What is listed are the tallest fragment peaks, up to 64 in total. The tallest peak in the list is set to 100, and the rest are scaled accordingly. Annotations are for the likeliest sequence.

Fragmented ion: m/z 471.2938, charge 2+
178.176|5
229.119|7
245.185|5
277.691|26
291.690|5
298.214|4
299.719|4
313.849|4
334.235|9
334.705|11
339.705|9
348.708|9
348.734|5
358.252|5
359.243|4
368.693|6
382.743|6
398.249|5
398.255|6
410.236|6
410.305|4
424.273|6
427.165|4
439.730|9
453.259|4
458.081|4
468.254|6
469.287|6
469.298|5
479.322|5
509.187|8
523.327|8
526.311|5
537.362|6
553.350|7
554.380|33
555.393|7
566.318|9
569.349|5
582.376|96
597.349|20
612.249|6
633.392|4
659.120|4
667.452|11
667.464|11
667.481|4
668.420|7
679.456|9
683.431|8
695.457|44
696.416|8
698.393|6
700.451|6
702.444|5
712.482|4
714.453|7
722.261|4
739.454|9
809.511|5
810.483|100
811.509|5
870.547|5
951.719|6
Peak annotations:
- 870.547: y8
- 398.249: b4
- 469.287: b5 +A
- 582.376: b6 +L
- 291.690: b6²⁺
- 695.457: b7 +I
- 810.483: b8 +D
- 229.119: y2-H2O
- 398.255: y7-H2O²⁺
- 554.380: a6
- 667.464: a7
- 298.214: internal ALI
Top hit: AGIRALIDL
Assignment confidence: 0.75
Runners-up: IRQALLDI - 0.20
More than one peptide fits the precursor and some of the fragments.

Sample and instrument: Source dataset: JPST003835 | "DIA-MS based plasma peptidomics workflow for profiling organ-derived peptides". organism=Mus musculus. Sample conditions: material: plasma; extract: endogenous peptide extract. Protease treatment was omitted before the peptides were measured. Acquisition instrument: timsTOF HT.